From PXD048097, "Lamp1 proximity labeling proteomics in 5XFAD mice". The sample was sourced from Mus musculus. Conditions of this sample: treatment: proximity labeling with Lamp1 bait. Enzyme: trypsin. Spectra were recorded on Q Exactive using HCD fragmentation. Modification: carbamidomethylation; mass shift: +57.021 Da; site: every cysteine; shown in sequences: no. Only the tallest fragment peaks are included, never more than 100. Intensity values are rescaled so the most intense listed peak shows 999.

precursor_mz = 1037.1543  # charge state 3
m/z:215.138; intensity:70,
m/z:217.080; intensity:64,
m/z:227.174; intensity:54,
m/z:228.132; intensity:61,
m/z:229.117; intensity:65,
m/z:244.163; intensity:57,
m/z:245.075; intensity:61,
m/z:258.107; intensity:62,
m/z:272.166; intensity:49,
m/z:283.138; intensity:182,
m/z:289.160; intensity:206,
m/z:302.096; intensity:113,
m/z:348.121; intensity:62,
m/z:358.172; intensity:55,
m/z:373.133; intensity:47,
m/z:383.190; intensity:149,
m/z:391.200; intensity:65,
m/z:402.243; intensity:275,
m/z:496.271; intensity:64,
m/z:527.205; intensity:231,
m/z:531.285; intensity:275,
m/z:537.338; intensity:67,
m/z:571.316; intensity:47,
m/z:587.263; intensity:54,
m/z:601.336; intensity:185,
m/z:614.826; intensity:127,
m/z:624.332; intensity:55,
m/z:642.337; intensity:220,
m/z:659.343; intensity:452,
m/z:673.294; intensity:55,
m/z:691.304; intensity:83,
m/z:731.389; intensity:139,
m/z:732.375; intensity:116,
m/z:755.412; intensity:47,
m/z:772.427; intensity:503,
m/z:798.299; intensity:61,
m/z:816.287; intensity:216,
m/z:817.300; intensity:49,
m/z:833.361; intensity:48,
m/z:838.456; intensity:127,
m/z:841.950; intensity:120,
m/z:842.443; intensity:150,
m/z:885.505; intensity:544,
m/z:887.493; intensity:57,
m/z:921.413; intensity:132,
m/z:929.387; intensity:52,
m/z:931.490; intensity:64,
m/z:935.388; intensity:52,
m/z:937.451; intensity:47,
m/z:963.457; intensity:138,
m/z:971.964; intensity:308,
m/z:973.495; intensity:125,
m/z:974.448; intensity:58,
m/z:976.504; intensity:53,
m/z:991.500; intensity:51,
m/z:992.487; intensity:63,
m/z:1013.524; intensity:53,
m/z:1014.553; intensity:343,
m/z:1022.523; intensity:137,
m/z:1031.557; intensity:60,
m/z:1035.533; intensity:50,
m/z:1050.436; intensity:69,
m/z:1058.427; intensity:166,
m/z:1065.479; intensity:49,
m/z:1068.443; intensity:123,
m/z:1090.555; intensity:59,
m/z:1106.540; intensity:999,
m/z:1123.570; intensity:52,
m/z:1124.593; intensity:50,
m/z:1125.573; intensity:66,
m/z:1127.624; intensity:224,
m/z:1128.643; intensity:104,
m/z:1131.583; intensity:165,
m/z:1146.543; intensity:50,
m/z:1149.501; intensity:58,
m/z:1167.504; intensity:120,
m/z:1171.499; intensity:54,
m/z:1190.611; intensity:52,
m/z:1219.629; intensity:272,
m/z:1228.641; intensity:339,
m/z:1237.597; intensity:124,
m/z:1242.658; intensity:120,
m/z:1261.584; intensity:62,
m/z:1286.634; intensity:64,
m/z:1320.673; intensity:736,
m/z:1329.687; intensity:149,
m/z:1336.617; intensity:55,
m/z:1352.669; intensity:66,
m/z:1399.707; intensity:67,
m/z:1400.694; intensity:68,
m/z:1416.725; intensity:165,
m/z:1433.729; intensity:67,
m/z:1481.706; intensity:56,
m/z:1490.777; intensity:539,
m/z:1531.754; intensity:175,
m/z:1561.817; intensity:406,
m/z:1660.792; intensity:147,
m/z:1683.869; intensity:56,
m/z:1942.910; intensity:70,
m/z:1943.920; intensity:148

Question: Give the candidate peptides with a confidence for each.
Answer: VMSEMLTEM(ox)VPGQEDSSDLELLQELNR
Probability correct: 0.95

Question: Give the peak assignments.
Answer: internal-PGQ at 283.138; y2 at 289.160; internal-MSE at 348.121; internal-QED at 373.133; y3 at 402.243; internal-PGQED at 527.205; y4 at 531.285; y5 at 659.343; b6-H2O at 673.294; b6 at 691.304; y6 at 772.427; y7 at 885.505; y17-NH3 2+ at 963.457; y17 2+ at 971.964; y8 at 1014.553; b9-H2O at 1050.436; b9 at 1068.443; y9 at 1127.624; b10-H2O at 1149.501; b10 at 1167.504; y10 at 1242.658; y11 at 1329.687; y12-NH3 at 1399.707; y12 at 1416.725; y13 at 1531.754; y14 at 1660.792; y17 at 1942.910; y17 isotope at 1943.920
Likely co-fragmented peptide: ALSEIAGITLPYDTLDQVR, 2+, precursor 1038.05. Ions: b7 at 642.337; y9 at 1106.540; y10 at 1219.629; y11 at 1320.673; y13 at 1490.777; y14 at 1561.817